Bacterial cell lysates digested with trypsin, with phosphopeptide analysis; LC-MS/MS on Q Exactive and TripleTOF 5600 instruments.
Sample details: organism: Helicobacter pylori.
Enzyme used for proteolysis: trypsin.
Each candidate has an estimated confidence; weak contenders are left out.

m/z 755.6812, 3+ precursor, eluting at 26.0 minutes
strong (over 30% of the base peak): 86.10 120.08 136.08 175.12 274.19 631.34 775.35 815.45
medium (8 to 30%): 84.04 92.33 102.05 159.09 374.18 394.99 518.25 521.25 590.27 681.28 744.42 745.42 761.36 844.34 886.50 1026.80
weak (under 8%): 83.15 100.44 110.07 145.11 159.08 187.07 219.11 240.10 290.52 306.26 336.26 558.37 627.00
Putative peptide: [iTRAQ4plex]-GGDFC[Carbamidomethyl]YSDGEFAAILEDVR
Confidence: secure
Modified residues: an iTRAQ 4-plex tag on the N-terminus and carbamidomethylation on C5 | Molecular formula: C96[13C]3H145N24[15N]O34S | Calculated mass: 2264.0177 Da | Share of listed intensity explained: 75% | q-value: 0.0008
Assigned peaks:
84.04,immonium E-H2O
86.10,immonium L/I
102.05,immonium E
120.08,immonium F
136.08,immonium Y
175.12,y1
187.07,int(GE)
219.11,int(FA)
274.19,y2
374.18,b3
518.25,y4
521.25,b4
631.34,y5
681.28,b5
744.42,y6
815.45,y7
844.34,b6
886.50,y8